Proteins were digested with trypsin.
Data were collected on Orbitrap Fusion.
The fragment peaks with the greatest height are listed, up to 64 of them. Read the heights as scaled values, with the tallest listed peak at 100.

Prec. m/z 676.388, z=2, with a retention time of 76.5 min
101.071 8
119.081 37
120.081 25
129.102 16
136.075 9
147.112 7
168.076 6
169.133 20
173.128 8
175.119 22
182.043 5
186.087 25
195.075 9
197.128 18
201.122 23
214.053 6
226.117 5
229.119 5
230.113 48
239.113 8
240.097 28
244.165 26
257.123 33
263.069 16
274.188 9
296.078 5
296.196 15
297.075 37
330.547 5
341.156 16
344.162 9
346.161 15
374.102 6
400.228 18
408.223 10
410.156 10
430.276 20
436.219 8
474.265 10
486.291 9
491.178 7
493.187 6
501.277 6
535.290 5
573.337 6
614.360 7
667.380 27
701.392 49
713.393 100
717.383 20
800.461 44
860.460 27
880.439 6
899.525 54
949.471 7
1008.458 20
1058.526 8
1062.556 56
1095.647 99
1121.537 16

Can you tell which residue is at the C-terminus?
R, arginine.

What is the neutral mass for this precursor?
From (m/z − 1.00728) × 2 we get 1350.761 Da.

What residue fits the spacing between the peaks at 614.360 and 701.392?
For a gap of 87.032, the match is serine (S), with residue mass 87.032.

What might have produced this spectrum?
#1 QGAPVVVSLTPQR: 0.99

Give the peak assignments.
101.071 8 a1
119.081 37 none
120.081 25 none
129.102 16 none
136.075 9 none
147.112 7 none
168.076 6 b2-H2O
169.133 20 none
173.128 8 none
175.119 22 y1
182.043 5 none
186.087 25 b2
195.075 9 none
197.128 18 none
201.122 23 none
214.053 6 none
226.117 5 internal GAP
229.119 5 none
230.113 48 none
239.113 8 b3-H2O
240.097 28 b3-NH3
244.165 26 none
257.123 33 b3
263.069 16 none
274.188 9 none
296.078 5 none
296.196 15 internal PVV
297.075 37 none
330.547 5 none
341.156 16 none
344.162 9 none
346.161 15 none
374.102 6 none
400.228 18 y3
408.223 10 none
410.156 10 none
430.276 20 none
436.219 8 b5-NH3
474.265 10 none
486.291 9 none
491.178 7 none
493.187 6 none
501.277 6 y4
535.290 5 b6-NH3
573.337 6 none
614.360 7 y5
667.380 27 parent-H2O^2
701.392 49 y6
713.393 100 none
717.383 20 none
800.461 44 y7
860.460 27 none
880.439 6 none
899.525 54 y8
949.471 7 none
1008.458 20 none
1058.526 8 none
1062.556 56 none
1095.647 99 y10
1121.537 16 none

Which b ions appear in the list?
b2 and b3.

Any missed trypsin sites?
Zero missed sites.

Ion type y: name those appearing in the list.
y1, y3, y4, y5, y6, y7, y8 and y10.

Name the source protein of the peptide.
Nas2 N-terminal domain-containing protein (CHLRE_04g226950v5, A0A2K3DUP6), residues 247 to 259.